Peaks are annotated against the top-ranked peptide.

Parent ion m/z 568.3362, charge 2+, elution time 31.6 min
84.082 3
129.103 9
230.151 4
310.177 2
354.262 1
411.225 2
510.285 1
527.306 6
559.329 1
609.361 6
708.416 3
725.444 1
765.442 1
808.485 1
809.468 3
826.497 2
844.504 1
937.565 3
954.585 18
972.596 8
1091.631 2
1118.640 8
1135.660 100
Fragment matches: precursor at 1135.660; b(8) at 954.585; b(4) at 527.306; y(5) at 609.361; b(6)-NH3 at 708.416; b(8)-NH3 at 937.565; b(7)-NH3 at 809.468; K-NH3 immonium at 84.082; y(2) at 310.177; y(3) at 411.225; b(7) at 826.497; precursor-H2O++ at 559.329; b(6) at 725.444; b(7)-H2O at 808.485
Best hit: RVRDVVTKY
Match probability: 0.99
Other candidates: nothing close
Calculated monoisotopic mass: 1134.6509 Da | Mass error: +6.1 ppm | Backbone bonds with an ion: 4 of 8 | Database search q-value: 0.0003 | Source protein: Heat shock protein 75 kDa, mitochondrial (TRAP1, Q12931) | Location: 269-277 | Protein's organism: Homo sapiens

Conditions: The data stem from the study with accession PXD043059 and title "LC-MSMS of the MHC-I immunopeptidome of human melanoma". The sample under study is from Homo sapiens. Sample conditions: extract: MHC class I immunoprecipitated peptides. The experiment did not involve protease digestion of the sample. Instrument for these spectra: orbitrap.